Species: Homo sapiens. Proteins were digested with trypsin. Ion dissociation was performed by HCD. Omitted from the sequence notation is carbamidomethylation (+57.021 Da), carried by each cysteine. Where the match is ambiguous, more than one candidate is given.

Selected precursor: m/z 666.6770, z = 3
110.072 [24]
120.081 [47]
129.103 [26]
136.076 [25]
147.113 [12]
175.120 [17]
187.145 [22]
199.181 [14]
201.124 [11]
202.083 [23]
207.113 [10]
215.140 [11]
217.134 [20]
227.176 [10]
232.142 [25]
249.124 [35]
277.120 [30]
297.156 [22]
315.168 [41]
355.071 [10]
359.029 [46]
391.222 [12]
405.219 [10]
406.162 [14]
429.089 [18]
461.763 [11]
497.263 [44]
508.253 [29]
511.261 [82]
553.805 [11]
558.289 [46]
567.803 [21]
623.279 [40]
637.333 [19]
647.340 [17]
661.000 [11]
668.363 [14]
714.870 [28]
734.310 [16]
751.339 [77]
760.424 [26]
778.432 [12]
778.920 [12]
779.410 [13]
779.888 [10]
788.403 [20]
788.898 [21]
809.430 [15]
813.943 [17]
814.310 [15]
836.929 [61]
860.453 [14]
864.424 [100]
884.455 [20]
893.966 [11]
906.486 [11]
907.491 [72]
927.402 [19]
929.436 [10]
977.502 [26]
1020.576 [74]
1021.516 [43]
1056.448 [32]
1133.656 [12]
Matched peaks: 175.120 = y1+, 232.142 = y2+, 508.253 = y4+, 623.279 = y5+, 751.339 = y6+, 864.424 = y7+, 977.502 = y8+, 714.870 = y12++, 788.403 = y13++, 836.929 = y14++, 558.289 = y14+++, 884.455 = b8+, 1021.516 = b9+, 511.261 = b9++, 567.803 = b10++, 734.310 = y6-NH3+, 779.888 = y13-NH3++, 405.219 = b4-H2O+, 809.430 = b7-H2O+, 661.000 = prec-NH3+++, 187.145 = int TL-CO, 199.181 = int IL-CO, 215.140 = int TL, 227.176 = int IL, 249.124 = int FE-CO, 277.120 = int FE, 297.156 = int KEG-H2O, 315.168 = int KEG, 110.072 = immonium H, 120.081 = immonium F, 788.898 = y13++ 13C
Possible identities:
- [-17.0265]-QTLPFKEGHILQDFEGR (prob. 99%)
Modifications: cyclisation to pyroglutamate on the N-terminus; Molecular formula: C91H136N24O27; Precursor error: +4.2 ppm; Backbone bonds with an ion: 11 of 16; Species: Homo sapiens